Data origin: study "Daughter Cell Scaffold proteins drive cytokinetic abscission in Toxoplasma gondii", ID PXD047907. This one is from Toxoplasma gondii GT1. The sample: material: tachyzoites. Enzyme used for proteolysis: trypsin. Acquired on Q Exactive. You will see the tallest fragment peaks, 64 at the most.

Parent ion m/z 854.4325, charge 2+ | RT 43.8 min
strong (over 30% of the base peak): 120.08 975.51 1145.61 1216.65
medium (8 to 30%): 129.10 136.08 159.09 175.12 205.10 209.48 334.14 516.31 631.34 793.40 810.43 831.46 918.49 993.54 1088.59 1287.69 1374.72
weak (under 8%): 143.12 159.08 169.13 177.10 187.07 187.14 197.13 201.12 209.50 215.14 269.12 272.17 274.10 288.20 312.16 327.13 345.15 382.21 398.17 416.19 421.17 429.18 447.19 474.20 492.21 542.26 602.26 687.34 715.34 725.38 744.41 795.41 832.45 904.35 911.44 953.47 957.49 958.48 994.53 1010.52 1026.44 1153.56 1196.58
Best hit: FGESAAGLGSSLDEVLR (99%)
Monoisotopic mass: 1706.8475 Da
Precursor error: +1.7 ppm
Cleavages seen: 13 of 16
Order not shown by the fragments: F1-G2, S11-L12, E14-V15
Fragment assignments:
* 175.12 = y1
* 288.20 = y2
* 516.31 = y4
* 631.34 = y5
* 831.46 = y7
* 918.49 = y8
* 975.51 = y9
* 1088.59 = y10
* 1145.61 = y11
* 1216.65 = y12
* 1287.69 = y13
* 1374.72 = y14
* 205.10 = b2
* 334.14 = b3
* 421.17 = b4
* 492.21 = b5
* 957.49 = y9-H2O
* 958.48 = y9-NH3
* 474.20 = b5-H2O
* 602.26 = b7-H2O
* 715.34 = b8-H2O
* 177.10 = a2
* 159.08 = SA internal
* 187.07 = GE internal
* 201.12 = SL internal
* 120.08 = imm. F